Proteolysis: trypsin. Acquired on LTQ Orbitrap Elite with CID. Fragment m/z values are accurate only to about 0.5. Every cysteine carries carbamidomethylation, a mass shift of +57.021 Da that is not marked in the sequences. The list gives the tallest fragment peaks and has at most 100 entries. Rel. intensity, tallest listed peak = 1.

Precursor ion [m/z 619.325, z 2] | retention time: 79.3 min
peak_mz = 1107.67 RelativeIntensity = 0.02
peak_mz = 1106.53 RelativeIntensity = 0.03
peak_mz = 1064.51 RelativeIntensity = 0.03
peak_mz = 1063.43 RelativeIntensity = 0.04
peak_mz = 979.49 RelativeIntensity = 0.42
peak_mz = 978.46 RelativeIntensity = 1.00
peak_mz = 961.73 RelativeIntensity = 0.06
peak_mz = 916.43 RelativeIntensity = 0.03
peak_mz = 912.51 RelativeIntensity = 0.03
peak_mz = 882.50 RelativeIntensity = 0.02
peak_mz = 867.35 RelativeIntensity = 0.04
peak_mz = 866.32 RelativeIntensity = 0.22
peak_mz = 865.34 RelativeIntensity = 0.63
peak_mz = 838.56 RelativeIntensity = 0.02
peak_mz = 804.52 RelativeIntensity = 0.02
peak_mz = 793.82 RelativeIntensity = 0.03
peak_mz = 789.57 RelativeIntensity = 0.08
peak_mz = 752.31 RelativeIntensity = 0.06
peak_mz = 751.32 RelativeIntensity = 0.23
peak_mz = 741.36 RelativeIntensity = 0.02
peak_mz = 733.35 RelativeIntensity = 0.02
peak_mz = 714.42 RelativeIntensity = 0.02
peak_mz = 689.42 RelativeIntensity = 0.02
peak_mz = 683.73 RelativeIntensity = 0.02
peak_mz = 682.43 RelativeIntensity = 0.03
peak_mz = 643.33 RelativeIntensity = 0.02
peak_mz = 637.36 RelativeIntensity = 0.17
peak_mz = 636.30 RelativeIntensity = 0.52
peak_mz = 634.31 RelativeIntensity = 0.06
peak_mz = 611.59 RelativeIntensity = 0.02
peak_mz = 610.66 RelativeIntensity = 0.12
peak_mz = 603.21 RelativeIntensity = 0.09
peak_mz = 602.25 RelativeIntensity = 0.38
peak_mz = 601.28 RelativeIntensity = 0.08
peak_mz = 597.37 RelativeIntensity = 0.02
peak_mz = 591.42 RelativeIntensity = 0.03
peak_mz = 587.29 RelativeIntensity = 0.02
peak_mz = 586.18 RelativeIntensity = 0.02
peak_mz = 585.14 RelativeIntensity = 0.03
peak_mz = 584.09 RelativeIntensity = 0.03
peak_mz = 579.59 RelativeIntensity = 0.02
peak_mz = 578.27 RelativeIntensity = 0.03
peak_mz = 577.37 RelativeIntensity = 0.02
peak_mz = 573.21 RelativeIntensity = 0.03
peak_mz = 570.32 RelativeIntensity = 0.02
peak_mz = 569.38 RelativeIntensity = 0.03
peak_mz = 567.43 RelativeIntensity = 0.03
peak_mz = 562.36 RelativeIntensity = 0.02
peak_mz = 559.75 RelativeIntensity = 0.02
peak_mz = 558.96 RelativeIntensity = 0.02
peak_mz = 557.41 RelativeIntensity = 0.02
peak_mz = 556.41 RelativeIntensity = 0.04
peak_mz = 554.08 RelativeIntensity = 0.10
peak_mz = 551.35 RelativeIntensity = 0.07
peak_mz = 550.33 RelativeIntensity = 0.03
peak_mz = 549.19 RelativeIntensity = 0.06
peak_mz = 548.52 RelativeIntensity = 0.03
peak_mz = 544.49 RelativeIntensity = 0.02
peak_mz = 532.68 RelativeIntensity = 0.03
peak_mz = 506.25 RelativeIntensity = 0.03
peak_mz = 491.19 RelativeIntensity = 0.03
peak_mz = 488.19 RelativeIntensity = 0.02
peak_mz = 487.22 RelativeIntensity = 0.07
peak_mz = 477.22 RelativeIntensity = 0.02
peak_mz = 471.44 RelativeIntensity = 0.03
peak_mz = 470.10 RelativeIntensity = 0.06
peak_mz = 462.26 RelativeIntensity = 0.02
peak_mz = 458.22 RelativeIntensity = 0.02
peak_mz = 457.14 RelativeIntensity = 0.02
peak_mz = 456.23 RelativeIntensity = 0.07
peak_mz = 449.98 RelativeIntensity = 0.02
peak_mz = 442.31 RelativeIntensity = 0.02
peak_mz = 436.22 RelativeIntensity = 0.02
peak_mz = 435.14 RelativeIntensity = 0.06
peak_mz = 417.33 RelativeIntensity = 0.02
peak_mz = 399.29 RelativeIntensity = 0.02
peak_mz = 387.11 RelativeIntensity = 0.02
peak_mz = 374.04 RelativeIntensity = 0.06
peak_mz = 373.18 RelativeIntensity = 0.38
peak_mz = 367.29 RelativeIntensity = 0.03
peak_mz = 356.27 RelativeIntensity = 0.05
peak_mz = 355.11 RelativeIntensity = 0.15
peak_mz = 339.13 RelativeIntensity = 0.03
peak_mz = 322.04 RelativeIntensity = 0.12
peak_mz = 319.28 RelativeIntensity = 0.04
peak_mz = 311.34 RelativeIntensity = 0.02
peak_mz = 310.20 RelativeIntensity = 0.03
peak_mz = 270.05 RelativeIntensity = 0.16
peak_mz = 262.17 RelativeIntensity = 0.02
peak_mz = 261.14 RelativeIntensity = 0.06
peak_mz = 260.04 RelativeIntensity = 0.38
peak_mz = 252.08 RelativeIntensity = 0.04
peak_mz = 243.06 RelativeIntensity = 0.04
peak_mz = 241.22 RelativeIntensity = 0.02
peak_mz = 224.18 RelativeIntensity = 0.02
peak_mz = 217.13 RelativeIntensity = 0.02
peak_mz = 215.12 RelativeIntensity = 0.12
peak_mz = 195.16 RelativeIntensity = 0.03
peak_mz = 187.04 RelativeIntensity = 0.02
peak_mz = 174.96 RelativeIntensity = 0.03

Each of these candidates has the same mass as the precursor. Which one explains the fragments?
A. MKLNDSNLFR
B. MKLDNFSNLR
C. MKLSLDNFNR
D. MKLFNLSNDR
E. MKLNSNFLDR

MKLNDSNLFR, labeled A. b and y ions with a match: 18 for A, 12 for B, 12 for C, 13 for D and 12 for E.

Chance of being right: 99%
What each peak is: 243.06 b2-NH3; 260.04 b2; 322.04 y2; 355.11 b3-H2O; 373.18 b3; 374.04 b3 M+1; 435.14 y3; 436.22 y3 M+1; 470.10 b4-NH3; 487.22 b4; 488.19 b4 M+1; 549.19 y4; 554.08 y9++; 602.25 b5; 603.21 b5 M+1; 636.30 y5; 637.36 y5 M+1; 689.42 b6; 733.35 y6-H2O; 751.32 y6; 752.31 y6 M+1; 865.34 y7; 866.32 y7 M+1; 916.43 b8; 978.46 y8; 979.49 y8 M+1; 1063.43 b9; 1064.51 b9 M+1; 1106.53 y9; 1107.67 y9 M+1